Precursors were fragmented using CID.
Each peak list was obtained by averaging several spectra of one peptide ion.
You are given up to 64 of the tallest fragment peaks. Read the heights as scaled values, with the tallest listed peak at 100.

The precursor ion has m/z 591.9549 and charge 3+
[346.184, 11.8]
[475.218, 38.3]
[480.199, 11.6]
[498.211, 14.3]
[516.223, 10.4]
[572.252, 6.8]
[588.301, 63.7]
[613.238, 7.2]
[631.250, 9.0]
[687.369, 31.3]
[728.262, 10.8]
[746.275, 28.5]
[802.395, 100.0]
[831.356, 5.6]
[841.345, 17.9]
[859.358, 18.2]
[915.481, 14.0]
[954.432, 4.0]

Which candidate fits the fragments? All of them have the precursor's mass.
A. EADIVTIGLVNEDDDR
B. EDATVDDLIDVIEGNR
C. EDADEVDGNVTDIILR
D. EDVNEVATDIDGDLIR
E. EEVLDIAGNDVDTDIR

Final answer: B, EDATVDDLIDVIEGNR. Series b and y, matched ions: 0 for A, 9 for B, 0 for C, 0 for D and 0 for E.

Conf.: very high
Peaks accounted for: y4 = 475.22, b5-H2O = 498.21, b5 = 516.22, y5 = 588.30, b6-H2O = 613.24, b6 = 631.25, y6 = 687.37, b7-H2O = 728.26, b7 = 746.28, y7 = 802.40, a8 = 831.36, b8-H2O = 841.35, b8 = 859.36, y8 = 915.48, b9-H2O = 954.43